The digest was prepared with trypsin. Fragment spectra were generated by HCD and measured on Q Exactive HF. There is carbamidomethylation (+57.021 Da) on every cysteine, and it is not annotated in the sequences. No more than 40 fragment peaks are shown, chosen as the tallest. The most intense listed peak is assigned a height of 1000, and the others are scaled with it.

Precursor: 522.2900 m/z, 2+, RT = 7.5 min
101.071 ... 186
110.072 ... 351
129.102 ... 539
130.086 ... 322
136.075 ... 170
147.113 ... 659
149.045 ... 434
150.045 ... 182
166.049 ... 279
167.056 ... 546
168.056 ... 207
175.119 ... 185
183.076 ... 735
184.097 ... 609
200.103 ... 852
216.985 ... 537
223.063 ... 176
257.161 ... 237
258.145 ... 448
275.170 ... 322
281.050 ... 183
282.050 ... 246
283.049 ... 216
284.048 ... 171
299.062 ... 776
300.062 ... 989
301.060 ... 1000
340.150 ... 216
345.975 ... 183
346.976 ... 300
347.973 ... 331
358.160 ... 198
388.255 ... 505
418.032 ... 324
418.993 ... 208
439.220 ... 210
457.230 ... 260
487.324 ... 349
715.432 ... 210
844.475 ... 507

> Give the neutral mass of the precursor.
1042.565 Da; that is (m/z − 1.00728) times 2.

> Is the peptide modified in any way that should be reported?
Yes, the peptide has succinylation on K4.

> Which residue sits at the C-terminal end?
Lysine (K)

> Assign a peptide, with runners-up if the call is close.
AQEK(succ)VLQK, 99%

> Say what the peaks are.
101.071 imm(Q), 129.102 y1-H2O, 130.086 y1-NH3, 147.113 y1, 183.076 b2-NH3, 200.103 b2, 257.161 y2-H2O, 258.145 y2-NH3, 275.170 y2, 388.255 y3, 439.220 int EK(succ)V-H2O, 457.230 int EK(succ)V, 487.324 y4, 715.432 y5, 844.475 y6

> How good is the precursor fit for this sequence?
That is an error of -0.4 ppm, since the calculated m/z is 522.2902.

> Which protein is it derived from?
Amphiphysin (Amph, Q7TQF7), residues 20 to 27 (other genes whose proteins hold it: 2).

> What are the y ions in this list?
y1, y2, y3, y4, y5 and y6.